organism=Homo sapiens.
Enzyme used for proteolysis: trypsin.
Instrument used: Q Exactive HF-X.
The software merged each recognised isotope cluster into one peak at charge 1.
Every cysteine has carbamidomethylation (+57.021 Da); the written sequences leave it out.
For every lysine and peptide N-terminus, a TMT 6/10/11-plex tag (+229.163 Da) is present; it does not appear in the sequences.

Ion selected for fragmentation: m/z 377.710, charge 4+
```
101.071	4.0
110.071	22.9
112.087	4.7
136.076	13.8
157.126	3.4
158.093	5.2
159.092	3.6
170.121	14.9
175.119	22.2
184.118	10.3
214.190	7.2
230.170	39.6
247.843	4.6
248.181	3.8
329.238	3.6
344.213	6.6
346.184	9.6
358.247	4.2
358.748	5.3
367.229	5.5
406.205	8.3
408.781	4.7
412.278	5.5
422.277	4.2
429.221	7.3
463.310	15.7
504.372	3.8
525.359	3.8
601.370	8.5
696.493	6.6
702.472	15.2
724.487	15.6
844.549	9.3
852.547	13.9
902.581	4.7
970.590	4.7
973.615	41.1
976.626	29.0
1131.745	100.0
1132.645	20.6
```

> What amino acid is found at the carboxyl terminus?
That is arginine (R).

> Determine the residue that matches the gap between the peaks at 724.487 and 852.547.
The gap amounts to 128.060; the matching residue is glutamine (Q) at residue mass 128.059.

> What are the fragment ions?
y1 +R = 175.119, y3 +GN = 346.184, b1 +H = 367.229, b1(2+) = 184.118, b2 +K = 724.487, b3 +Q = 852.547, y1-NH3 = 158.093, y4-CH4SO = 429.221, a2 = 696.493, imm Q = 101.071, imm H = 110.071, imm R-NH3 = 112.087, imm Y = 136.076, cleaved tag = 230.170

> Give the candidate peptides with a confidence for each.
HKQYM(ox)GNR [confident, 99%]